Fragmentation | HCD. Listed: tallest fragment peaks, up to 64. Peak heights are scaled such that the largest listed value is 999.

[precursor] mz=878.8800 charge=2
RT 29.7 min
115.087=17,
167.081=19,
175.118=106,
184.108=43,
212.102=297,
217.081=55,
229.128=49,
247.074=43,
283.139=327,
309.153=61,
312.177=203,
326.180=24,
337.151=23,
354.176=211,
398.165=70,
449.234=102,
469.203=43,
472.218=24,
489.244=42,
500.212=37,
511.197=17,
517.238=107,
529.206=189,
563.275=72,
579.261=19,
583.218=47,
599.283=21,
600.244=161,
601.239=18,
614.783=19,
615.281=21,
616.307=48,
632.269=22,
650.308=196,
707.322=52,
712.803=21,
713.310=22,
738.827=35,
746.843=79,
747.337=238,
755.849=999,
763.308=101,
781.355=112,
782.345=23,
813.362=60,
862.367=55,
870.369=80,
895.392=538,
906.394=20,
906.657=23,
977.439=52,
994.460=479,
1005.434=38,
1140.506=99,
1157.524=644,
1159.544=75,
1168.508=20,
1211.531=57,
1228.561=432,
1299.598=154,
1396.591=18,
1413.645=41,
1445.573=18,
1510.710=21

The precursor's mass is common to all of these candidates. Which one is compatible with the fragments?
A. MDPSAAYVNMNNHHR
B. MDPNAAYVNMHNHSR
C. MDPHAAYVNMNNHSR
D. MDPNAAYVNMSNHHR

Candidate D. Tally of matched b and y ions: 11 for A, 20 for B, 8 for C and 22 for D.

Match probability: 99%
Labelled peaks: 175.118 = y1 | 184.108 = internal-PN-CO | 212.102 = internal-PN | 247.074 = b2 | 283.139 = internal-PNA | 312.177 = y2 | 354.176 = internal-PNAA | 398.165 = internal-DPNA | 449.234 = y3 | 511.197 = b5-H2O | 517.238 = internal-PNAAY | 529.206 = b5 | 563.275 = y4 | 579.261 = y9^2 | 583.218 = b6-NH3 | 600.244 = b6 | 614.783 = y10^2 | 615.281 = y10^2 13C | 616.307 = internal-PNAAYV | 650.308 = y5 | 707.322 = y12^2 | 746.843 = y13-H2O^2 | 747.337 = y13-NH3^2 | 755.849 = y13^2 | 763.308 = b7 | 781.355 = y6 | 813.362 = y14^2 | 862.367 = b8 | 870.369 = precursor-NH3^2 | 895.392 = y7 | 977.439 = y8-NH3 | 994.460 = y8 | 1140.506 = y9-NH3 | 1157.524 = y9 | 1211.531 = y10-NH3 | 1228.561 = y10 | 1299.598 = y11 | 1413.645 = y12